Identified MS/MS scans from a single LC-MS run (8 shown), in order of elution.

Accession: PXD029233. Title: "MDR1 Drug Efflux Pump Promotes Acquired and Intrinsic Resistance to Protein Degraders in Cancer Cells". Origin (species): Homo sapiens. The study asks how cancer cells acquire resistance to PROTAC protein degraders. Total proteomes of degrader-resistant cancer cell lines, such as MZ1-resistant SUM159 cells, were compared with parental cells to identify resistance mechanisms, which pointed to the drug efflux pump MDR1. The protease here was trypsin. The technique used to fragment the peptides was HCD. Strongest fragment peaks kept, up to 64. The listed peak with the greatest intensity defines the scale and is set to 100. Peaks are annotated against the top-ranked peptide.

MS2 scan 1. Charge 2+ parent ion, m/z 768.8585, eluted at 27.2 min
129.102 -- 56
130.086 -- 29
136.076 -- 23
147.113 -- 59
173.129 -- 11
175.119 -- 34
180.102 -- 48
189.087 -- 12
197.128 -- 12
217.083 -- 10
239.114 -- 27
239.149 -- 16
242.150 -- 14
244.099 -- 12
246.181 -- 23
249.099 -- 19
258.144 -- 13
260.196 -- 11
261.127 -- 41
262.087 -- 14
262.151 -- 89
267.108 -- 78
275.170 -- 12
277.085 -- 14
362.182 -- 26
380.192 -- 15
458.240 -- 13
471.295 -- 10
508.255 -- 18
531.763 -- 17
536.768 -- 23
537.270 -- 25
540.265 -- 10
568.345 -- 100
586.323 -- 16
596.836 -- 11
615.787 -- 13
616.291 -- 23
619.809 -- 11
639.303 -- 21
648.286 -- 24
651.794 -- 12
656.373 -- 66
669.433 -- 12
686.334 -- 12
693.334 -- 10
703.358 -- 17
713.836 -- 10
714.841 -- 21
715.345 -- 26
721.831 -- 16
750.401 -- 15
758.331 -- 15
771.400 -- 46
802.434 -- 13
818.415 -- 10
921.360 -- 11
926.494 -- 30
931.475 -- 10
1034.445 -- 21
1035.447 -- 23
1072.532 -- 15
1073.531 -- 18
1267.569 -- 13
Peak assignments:
m/z 568.345: y5
m/z 147.113: y1
m/z 129.102: y1-H2O
m/z 926.494: y8
m/z 130.086: y1-NH3
m/z 537.270: y9-NH3^2+i
m/z 536.768: y9-NH3^2
m/z 136.076: immonium Y
m/z 1073.531: y9-NH3+i
m/z 1072.532: y9-NH3
m/z 258.144: y2-NH3
m/z 275.170: y2
m/z 471.295: y4
Rank 1: GEM[Oxidation]NYTQEPPVQK - 90%
Elemental formula: C65H101N17O24S
Calculated monoisotopic mass: 1535.6926 Da
Taxon: Homo sapiens
Observed mass: 1535.702 Da

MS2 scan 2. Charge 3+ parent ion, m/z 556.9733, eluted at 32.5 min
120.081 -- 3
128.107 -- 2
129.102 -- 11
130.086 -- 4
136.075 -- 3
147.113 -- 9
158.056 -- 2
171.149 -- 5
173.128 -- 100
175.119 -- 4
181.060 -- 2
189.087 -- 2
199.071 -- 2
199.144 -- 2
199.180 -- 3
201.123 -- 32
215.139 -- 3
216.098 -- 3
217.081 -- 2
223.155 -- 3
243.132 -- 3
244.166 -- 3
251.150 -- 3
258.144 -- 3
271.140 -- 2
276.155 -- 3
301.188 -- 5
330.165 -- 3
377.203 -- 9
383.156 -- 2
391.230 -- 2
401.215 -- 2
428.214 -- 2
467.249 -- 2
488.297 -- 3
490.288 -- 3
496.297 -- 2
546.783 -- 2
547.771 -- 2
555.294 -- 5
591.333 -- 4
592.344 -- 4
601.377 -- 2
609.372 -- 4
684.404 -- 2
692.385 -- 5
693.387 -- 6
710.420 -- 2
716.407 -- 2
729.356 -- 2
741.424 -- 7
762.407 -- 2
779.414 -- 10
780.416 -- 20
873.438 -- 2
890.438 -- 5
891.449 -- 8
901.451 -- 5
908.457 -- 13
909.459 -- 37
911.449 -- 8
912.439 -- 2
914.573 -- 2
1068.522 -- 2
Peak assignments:
m/z 129.102: y1-H2O
m/z 147.113: y1
m/z 693.387: b6-NH3
m/z 130.086: y1-NH3
m/z 592.344: b5-NH3
m/z 609.372: b5
m/z 488.297: y4
m/z 716.407: y6
m/z 1068.522: b9
m/z 710.420: b6
m/z 601.377: y5
Rank 1: RPELLTNEDLQGRK - 90%
Elemental formula: C70H121N23O24
Calculated monoisotopic mass: 1667.8955 Da
Taxon: Homo sapiens
Observed mass: 1667.898 Da

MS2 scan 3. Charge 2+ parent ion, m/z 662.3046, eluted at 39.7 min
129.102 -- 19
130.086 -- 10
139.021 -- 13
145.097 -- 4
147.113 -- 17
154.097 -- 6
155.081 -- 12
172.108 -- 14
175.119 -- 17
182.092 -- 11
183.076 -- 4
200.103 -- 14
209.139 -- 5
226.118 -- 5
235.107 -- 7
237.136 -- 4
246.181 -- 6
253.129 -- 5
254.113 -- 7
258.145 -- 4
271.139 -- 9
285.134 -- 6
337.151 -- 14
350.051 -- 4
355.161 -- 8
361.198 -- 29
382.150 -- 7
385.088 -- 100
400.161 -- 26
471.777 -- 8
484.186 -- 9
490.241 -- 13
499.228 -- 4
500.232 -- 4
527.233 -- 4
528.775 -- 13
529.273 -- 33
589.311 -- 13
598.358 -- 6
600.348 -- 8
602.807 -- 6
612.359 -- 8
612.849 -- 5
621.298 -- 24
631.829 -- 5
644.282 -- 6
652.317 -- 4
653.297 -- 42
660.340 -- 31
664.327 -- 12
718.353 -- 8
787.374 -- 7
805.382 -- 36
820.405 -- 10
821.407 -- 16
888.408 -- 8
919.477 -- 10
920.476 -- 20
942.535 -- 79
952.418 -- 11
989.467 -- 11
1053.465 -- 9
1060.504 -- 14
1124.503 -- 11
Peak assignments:
m/z 653.297: parent-H2O^2
m/z 805.382: y6
m/z 361.198: y2
m/z 175.119: y1
m/z 200.103: b2
m/z 1060.504: y9-CH4SO
m/z 172.108: a2
m/z 589.311: y4
m/z 490.241: y3
m/z 952.418: y7
m/z 989.467: y8-CH4SO
m/z 1124.503: y9
m/z 182.092: b2-H2O
m/z 1053.465: y8
m/z 271.139: b3
m/z 718.353: y5
m/z 355.161: b4-NH3
m/z 254.113: b3-NH3
m/z 787.374: y6-H2O
m/z 253.129: b3-H2O
m/z 527.233: y8^2
m/z 183.076: b2-NH3
Rank 1: QAATM[Oxidation]SEVEWR - 99%
Elemental formula: C55H86N16O20S
Calculated monoisotopic mass: 1322.5925 Da
Taxon: Homo sapiens
Observed mass: 1322.595 Da

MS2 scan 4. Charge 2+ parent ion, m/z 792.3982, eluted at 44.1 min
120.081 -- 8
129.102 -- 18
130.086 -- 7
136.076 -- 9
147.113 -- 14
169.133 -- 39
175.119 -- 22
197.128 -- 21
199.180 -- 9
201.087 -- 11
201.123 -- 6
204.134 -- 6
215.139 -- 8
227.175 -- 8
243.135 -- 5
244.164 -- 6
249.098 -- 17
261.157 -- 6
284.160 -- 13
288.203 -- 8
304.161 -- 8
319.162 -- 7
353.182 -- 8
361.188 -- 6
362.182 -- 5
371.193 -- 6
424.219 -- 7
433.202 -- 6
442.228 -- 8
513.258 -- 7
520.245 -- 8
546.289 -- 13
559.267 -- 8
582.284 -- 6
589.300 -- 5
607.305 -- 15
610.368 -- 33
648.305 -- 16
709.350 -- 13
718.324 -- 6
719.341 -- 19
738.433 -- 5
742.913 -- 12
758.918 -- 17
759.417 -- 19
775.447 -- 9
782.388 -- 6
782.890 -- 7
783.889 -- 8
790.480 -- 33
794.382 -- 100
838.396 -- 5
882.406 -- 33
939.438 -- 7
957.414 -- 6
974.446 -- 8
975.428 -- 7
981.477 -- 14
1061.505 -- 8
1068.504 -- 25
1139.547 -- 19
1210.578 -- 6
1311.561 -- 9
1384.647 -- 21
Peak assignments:
m/z 610.368: y5
m/z 175.119: y1
m/z 249.098: b2
m/z 546.289: y9-NH3^2
m/z 288.203: y2
m/z 783.889: parent-NH3^2
m/z 974.446: b8
m/z 718.324: b6
m/z 957.414: b8-NH3
m/z 362.182: b3
m/z 738.433: y6
Rank 1: [Gln->pyro-Glu]-QHINNQQQPPQLR - 90%
Elemental formula: C67H106N24O21
Calculated monoisotopic mass: 1582.7964 Da
Taxon: Homo sapiens
Observed mass: 1582.782 Da

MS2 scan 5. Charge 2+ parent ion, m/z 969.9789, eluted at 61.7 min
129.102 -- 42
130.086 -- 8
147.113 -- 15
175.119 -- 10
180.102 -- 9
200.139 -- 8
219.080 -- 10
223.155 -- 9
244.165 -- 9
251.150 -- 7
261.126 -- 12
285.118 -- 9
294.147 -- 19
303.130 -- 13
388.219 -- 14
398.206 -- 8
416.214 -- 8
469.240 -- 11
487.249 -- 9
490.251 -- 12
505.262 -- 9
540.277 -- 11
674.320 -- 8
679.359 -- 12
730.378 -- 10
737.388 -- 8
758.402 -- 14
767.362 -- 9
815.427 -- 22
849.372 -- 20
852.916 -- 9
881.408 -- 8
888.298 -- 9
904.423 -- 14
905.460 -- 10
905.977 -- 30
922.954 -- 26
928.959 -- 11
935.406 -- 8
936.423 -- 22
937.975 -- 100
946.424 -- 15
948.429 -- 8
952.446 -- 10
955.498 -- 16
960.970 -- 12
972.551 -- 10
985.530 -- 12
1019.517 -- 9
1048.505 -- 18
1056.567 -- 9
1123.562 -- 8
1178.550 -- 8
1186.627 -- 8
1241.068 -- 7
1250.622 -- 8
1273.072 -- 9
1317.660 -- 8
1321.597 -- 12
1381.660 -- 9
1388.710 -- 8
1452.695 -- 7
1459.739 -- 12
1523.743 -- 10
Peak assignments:
m/z 937.975: parent-CH4SO^2
m/z 129.102: y1-H2O
m/z 294.147: y2
m/z 147.113: y1
m/z 388.219: a5
m/z 303.130: b4
m/z 960.970: parent-H2O^2
m/z 1459.739: y13-CH4SO
m/z 540.277: b7-H2O
m/z 469.240: b6-H2O
m/z 1523.743: y13
m/z 285.118: b4-H2O
m/z 1381.660: y11
m/z 487.249: b6
m/z 1186.627: y10-CH4SO
m/z 1317.660: y11-CH4SO
m/z 1178.550: b12
m/z 416.214: b5
m/z 1250.622: y10
m/z 130.086: y1-NH3
m/z 398.206: b5-H2O
m/z 1452.695: y12
Rank 1: SGTGIAAMSVM[Oxidation]RPEQIM[Oxidation]K - 85%
Elemental formula: C79H139N23O27S3
Calculated monoisotopic mass: 1937.9373 Da
Taxon: Homo sapiens
Observed mass: 1937.943 Da
Probably co-isolated: LM[Oxidation]ATQM[Oxidation]TAAGLGPGVEQTK [z=2] - b2 261.126, y4 505.262, y7 758.402, y8 815.427, y10 985.530, y11 1056.567

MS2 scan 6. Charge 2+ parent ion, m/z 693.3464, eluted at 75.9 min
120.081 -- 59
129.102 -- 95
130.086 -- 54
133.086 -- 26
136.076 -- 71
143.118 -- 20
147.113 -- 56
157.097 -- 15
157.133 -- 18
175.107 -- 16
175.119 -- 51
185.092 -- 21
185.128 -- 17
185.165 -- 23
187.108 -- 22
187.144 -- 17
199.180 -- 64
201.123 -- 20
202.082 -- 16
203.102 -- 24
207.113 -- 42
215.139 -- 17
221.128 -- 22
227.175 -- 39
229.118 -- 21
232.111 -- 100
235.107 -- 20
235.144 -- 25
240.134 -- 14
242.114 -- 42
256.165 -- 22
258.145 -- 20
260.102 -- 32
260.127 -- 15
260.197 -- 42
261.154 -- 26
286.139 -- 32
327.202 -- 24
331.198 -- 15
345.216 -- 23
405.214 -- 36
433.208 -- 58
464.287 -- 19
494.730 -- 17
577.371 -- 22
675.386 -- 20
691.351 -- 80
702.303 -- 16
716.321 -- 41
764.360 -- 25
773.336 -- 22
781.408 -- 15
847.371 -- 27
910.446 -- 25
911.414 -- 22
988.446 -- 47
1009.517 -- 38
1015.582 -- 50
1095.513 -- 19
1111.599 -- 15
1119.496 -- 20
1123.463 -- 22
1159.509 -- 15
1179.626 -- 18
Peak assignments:
m/z 129.102: y1-H2O
m/z 199.180: a2
m/z 120.081: immonium F
m/z 147.113: y1
m/z 130.086: y1-NH3
m/z 227.175: b2
m/z 261.154: y2
m/z 764.360: y7
m/z 1095.513: y10-CH4SO
m/z 1159.509: y10
Rank 1: LLTFM[Oxidation]GM[Oxidation]AVENK - 90%
Elemental formula: C60H100N14O19S2
Calculated monoisotopic mass: 1384.6731 Da
Taxon: Homo sapiens
Observed mass: 1384.678 Da

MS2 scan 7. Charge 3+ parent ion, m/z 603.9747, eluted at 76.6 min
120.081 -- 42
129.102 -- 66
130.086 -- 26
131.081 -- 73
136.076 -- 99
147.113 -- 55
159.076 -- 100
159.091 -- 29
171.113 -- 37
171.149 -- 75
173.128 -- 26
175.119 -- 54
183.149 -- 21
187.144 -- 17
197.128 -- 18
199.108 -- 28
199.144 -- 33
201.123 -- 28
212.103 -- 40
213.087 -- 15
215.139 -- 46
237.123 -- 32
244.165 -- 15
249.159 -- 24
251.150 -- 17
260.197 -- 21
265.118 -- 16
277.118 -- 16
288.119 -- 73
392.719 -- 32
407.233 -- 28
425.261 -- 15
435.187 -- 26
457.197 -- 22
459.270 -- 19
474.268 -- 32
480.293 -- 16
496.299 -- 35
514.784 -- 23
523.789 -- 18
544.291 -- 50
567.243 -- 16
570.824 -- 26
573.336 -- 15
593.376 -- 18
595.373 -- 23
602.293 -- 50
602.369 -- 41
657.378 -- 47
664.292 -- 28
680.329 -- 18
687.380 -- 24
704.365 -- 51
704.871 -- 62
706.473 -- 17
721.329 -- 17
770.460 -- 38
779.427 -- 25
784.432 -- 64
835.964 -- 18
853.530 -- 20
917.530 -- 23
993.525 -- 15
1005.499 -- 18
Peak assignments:
m/z 171.149: a2
m/z 784.432: y7
m/z 175.119: y1
m/z 199.144: b2
m/z 474.268: y4
m/z 392.719: y7^2
m/z 687.380: y6
m/z 457.197: b8^2
m/z 573.336: y5
Rank 1: VVAHM[Oxidation]M[Oxidation]PDLPNVGLER - 99%
Elemental formula: C77H128N22O24S2
Calculated monoisotopic mass: 1808.8913 Da
Taxon: Homo sapiens
Observed mass: 1808.902 Da

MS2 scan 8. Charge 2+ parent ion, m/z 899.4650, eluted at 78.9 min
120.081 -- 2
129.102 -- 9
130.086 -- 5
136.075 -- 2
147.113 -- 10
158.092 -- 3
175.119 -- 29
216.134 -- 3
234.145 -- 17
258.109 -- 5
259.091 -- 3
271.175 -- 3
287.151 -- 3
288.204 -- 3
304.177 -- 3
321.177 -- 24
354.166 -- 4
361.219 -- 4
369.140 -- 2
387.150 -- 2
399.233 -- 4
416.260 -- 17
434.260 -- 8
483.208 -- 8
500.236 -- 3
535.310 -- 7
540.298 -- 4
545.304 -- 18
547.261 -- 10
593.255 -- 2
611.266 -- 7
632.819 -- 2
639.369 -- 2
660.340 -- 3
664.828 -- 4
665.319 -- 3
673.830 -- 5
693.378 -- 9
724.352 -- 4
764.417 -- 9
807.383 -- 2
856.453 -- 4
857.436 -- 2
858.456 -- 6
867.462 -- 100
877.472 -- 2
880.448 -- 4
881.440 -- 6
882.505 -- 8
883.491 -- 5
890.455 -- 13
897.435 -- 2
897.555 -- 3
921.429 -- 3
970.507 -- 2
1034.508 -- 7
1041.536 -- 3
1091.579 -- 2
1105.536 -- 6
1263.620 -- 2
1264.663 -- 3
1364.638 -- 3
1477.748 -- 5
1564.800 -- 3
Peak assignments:
m/z 867.462: parent-CH4SO^2
m/z 321.177: y3
m/z 234.145: y2
m/z 890.455: parent-H2O^2
m/z 547.261: b4
m/z 147.113: y1
m/z 693.378: y7
m/z 764.417: y8
m/z 129.102: y1-H2O
m/z 434.260: y4
m/z 535.310: y5
m/z 1034.508: b8
m/z 1105.536: b9
m/z 673.830: b12-H2O^2
m/z 130.086: y1-NH3
m/z 1477.748: b13
m/z 287.151: b2-NH3
m/z 304.177: b2
m/z 216.134: y2-H2O
m/z 921.429: b7
m/z 660.340: b5
m/z 970.507: b8-CH4SO
m/z 807.383: b6
m/z 1263.620: b11
m/z 120.081: immonium F
Rank 1: FRQDLM[Oxidation]NIAGTTLSSK - 99%
Elemental formula: C76H128N22O26S
Calculated monoisotopic mass: 1796.9091 Da
Taxon: Homo sapiens
Observed mass: 1796.915 Da